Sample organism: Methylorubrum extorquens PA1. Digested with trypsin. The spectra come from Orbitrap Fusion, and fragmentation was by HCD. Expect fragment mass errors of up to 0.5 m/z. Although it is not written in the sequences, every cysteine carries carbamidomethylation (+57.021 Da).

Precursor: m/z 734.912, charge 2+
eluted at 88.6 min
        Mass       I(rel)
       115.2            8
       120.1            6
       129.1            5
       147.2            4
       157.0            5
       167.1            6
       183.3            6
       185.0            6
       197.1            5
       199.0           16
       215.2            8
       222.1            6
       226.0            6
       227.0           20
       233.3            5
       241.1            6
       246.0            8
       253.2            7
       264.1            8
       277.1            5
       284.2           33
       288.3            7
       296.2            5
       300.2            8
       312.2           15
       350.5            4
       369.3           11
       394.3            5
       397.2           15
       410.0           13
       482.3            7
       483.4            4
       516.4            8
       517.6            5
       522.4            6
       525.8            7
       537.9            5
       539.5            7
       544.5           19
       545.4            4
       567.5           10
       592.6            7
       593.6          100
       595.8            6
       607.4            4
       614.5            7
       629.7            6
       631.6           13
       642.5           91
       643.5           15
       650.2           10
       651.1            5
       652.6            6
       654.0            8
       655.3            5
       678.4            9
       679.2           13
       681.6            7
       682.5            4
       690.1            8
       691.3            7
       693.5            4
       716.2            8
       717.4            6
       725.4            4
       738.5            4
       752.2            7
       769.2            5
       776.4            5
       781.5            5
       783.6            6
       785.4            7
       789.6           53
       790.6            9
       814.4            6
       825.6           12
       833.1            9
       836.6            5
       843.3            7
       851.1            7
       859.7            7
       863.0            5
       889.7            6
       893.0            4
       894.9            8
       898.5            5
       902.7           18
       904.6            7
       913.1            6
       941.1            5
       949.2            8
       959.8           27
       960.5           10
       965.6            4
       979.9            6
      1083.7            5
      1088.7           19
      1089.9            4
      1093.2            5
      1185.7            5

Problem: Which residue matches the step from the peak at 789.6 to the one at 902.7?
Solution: The gap comes to 113.1. The residue that fits is leucine or isoleucine (L/I), residue mass 113.1.

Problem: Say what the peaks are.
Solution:
mz,ion
288.3,y2 +IR
642.5,y6
789.6,y7 +F
902.7,y8 +L
959.8,y9 +G
1088.7,y10 +E
1185.7,y11 +P
593.6,y11++
650.2,y12++ +L
678.4,y13++ +G
284.2,b3 +LGL
567.5,b6 +PEG
539.5,a6
652.6,a7
643.5,y6 M+1
790.6,y7 M+1

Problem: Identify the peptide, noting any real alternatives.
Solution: LGLPEGLFPAGEIR
Est. probability: 0.99
Other possibilities: none

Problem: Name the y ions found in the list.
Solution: y2, y6, y7, y8, y9, y10, y11, y12 and y13.

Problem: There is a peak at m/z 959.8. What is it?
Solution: You are looking at y9 at m/z 959.8, which corresponds to the last 9 residues (GLFPAGEIR), charge 1+.

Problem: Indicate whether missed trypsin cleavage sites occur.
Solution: Zero missed sites.